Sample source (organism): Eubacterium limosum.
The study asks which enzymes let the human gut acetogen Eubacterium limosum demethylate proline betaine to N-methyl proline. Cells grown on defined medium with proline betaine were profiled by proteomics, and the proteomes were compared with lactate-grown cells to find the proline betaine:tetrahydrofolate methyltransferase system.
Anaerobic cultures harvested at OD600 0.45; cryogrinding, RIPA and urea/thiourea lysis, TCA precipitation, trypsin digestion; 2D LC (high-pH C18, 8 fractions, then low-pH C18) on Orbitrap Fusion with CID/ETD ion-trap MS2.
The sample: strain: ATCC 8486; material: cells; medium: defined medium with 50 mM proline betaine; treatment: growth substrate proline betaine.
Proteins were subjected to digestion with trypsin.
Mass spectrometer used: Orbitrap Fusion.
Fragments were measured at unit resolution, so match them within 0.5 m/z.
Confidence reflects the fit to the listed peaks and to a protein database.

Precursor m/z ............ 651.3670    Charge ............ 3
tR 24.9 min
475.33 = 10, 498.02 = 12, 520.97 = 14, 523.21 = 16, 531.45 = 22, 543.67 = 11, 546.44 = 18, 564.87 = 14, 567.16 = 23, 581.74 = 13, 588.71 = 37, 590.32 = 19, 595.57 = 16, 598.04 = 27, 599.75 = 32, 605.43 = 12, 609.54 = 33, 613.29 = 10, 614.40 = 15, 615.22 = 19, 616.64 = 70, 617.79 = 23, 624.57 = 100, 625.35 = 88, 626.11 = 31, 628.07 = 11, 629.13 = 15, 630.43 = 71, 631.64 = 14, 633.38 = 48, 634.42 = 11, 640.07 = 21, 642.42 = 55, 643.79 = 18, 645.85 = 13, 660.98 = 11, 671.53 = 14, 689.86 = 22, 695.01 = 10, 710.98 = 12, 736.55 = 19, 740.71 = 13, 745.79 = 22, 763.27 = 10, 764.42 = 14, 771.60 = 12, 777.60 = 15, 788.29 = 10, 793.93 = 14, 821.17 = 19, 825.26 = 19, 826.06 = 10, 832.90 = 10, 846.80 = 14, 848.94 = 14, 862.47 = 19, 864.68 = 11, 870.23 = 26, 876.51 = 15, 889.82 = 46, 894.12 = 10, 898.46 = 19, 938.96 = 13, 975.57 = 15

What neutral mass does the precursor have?
The calculation (m/z − 1.00728) × 3 returns 1951.079 Da.

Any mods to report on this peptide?
No.

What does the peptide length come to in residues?
Peptide length = 17 residues.

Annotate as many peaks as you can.
531.45  y4
763.27  y6
862.47  y7
975.57  y8
870.23  y15++
660.98  b12++
825.26  b15++
889.82  b16++

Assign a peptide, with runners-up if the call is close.
GRVPVRPTNIVMTINER - firm

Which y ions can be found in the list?
y4, y6, y7, y8 and y15.

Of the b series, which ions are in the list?
b12, b15 and b16.

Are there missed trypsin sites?
1 skipped, after R2.